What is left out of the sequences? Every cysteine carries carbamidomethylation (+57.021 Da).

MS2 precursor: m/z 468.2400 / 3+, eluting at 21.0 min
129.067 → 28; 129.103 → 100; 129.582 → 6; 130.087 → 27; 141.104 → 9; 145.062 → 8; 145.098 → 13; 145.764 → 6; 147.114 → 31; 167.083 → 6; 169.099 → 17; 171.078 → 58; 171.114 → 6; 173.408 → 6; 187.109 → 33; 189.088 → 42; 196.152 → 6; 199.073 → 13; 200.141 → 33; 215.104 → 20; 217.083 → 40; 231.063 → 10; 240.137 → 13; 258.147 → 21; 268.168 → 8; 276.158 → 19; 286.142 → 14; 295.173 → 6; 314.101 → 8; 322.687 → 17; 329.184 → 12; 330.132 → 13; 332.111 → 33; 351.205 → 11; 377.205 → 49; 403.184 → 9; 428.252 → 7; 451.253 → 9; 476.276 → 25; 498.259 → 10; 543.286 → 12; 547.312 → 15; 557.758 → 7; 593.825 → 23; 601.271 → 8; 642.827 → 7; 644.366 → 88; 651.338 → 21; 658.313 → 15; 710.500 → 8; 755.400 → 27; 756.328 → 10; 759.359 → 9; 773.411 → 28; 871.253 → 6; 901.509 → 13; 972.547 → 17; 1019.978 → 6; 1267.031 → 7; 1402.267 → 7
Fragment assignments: 147.114 y1 +K, 276.158 y2 +E, 377.205 y3 +T, 476.276 y4 +V, 547.312 y5 +A, 644.366 y6 +P, 322.687 y6 2+, 773.411 y7 +E, 901.509 y8 +K, 451.253 y8 2+, 972.547 y9 +A, 593.825 y11 2+ +DV, 651.338 y12 2+ +D, 217.083 b2 +TD, 332.111 b3 +D, 759.359 b7, 129.103 y1-H2O, 130.087 y1-NH3, 258.147 y2-H2O, 755.400 y7-H2O, 642.827 y12-NH3 2+, 199.073 b2-H2O, 314.101 b3-H2O, 189.088 a2, 141.104 internal-PA-CO, 169.099 internal-PA, 171.114 internal-VA, 187.109 internal-DV-CO, 200.141 internal-AK, 215.104 internal-DV, 231.063 internal-DD, 268.168 internal-PAV, 286.142 internal-DVA, 329.184 internal-AKE, 330.132 internal-DDV, 428.252 internal-VAKE, 498.259 internal-PAVTE
What it could be:
1. TDDVAKEPAVTEK - 0.99
Modified residues: none; Chemical formula: C59H99N15O24; Mass error: -0.4 ppm; Explained intensity: 77%; Backbone bonds with an ion: 12 of 12; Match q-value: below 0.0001; Organism: Trichoplusia ni; Observed mass: 1401.698 Da

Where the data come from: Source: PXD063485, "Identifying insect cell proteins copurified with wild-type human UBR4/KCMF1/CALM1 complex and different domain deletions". Sample source (organism): Trichoplusia ni. Experimental condition: strain: High Five cells; material: purified recombinant human UBR4/KCMF1/CALM1 complex with copurified insect proteins; extract: HisTrap affinity and size-exclusion purification. Enzymatic digestion was performed using trypsin. The peptide ions were fragmented by HCD; the mass spectrometer was Orbitrap Exploris 480.